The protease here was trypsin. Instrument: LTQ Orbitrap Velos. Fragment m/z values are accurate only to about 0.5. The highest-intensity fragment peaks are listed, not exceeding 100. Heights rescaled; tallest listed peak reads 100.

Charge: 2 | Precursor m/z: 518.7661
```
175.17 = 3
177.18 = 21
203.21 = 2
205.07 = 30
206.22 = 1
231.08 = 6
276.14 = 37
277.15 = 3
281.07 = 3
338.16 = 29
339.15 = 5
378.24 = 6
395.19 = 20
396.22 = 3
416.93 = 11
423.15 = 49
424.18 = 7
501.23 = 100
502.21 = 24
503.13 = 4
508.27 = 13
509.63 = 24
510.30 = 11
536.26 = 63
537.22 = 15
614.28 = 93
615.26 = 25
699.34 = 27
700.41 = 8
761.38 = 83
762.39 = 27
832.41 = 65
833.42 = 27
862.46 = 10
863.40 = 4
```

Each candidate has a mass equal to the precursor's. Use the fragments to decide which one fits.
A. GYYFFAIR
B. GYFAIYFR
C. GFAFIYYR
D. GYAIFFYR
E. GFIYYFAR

Select C (GFAFIYYR). b and y ion matches: 2 for A, 2 for B, 13 for C, 4 for D and 5 for E.

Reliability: near certain
Ion assignments: y3 501.23; y4 614.28; y5 761.38; y6 832.41; b5 536.26; b4 423.15; b3 276.14; b2 205.07; y2 338.16; y5 13C 762.39; b6 699.34; y6 13C 833.42; y4 13C 615.26; y3 13C 502.21; parent-H2O^2 509.63; a2 177.18; a4 395.19; b5 13C 537.22; a5 508.27; y6^2 416.93; b7 862.46; b6 13C 700.41; b4 13C 424.18; b7 13C 863.40; y1 175.17